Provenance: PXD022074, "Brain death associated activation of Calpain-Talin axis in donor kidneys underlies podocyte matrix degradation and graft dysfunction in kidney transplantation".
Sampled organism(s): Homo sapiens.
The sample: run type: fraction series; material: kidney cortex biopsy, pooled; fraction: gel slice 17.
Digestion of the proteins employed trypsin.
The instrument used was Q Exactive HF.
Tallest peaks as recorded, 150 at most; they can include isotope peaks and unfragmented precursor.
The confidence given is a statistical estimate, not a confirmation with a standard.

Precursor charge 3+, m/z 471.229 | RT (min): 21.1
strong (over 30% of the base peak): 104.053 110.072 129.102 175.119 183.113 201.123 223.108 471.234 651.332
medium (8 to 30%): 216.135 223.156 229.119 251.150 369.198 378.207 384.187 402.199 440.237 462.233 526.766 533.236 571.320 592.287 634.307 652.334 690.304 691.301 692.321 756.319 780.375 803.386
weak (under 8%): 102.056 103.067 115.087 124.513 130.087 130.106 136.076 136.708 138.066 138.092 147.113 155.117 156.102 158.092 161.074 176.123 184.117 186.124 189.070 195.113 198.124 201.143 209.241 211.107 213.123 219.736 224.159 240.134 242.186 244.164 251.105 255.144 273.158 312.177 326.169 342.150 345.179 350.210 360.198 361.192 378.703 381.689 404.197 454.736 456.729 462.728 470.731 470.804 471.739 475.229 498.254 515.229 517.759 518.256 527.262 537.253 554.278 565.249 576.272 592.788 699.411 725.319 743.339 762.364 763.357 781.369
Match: EVMGSKEPNAGHR (confidence 0.99)
Modified residues: none
Calculated monoisotopic mass: 1410.6674 Da
Backbone bonds with an ion: 11 of 12
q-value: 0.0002
Organism: Homo sapiens
Annotated peaks:
102.056  a1
104.053  imm. M
110.072  imm. H
158.092  y1-NH3
161.074  int MG-CO
175.119  y1
176.123  y1 13C
189.070  int MG
198.124  int SK-H2O
201.123  a2
211.107  b2-H2O
216.135  int SK
229.119  b2
312.177  y2
326.169  y6 2+
342.150  b3-H2O
345.179  int SKE
369.198  y3
381.689  y7-H2O 2+
402.199  int GSKE
404.197  int MGSK
440.237  y4
454.736  y8 2+
498.254  y9 2+
517.759  y10-H2O 2+
518.256  y10-H2O 2+ 13C
526.766  y10 2+
537.253  y5-NH3
554.278  y5
592.287  y11 2+
592.788  y11 2+ 13C
634.307  y6-NH3
651.332  y6
652.334  y6 13C
743.339  b7-H2O
762.364  y7-H2O
763.357  y7-NH3
780.375  y7